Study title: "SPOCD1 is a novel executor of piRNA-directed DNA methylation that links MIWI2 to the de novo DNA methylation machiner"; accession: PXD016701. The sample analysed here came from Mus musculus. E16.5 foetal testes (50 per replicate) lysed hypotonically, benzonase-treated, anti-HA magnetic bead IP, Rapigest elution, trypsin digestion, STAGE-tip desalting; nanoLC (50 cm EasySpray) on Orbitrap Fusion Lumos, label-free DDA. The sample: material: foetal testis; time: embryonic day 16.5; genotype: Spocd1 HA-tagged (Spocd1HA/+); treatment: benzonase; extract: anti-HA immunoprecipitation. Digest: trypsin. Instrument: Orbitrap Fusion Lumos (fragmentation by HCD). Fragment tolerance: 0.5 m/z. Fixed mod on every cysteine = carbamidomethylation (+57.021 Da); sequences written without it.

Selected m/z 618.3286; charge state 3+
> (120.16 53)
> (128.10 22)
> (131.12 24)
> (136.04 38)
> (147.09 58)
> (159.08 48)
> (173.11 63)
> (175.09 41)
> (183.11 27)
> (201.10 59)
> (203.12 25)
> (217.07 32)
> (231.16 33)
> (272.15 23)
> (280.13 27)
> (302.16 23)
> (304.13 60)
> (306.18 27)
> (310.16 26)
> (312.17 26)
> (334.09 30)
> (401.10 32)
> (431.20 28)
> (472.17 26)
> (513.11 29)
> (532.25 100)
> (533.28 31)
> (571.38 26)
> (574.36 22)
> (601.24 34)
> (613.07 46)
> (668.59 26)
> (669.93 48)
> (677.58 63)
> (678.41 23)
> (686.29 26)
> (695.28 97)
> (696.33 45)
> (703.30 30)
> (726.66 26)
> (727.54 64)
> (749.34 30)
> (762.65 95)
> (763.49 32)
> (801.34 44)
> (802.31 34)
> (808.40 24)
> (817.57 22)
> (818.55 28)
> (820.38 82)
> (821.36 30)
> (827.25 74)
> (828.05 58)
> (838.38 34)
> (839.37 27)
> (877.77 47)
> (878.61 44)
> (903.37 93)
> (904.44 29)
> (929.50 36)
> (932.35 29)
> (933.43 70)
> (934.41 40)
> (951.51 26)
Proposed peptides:
1. VTEAVECLLSLKAEYK, probability 99%
Modifications: only the fixed ones
Calculated monoisotopic mass: 1851.9652 Da
Error: -0.7 ppm
Matched intensity: 29%
Bond coverage: 10 of 15
Protein: Bifunctional glutamate/proline--tRNA ligase (Eprs1, Q8CGC7)
Position in protein: 850-865
Protein's organism: Mus musculus
Observed mass: 1851.964 Da
Order not fixed by the main ion series: C7-L8, S10-E14
Annotation: [(147.09, "y1+"), (310.16, "y2+"), (838.38, "y7+"), (951.51, "y8+"), (613.07, "y10++"), (677.58, "y11++"), (762.65, "y13++"), (827.25, "y14++"), (877.77, "y15++"), (201.10, "b2+"), (401.10, "b4+"), (668.59, "y11-H2O++"), (183.11, "b2-H2O+"), (173.11, "a2+"), (302.16, "a3+"), (312.17, "b3-H2O+ or y8-H2O+++"), (136.04, "immonium Y")]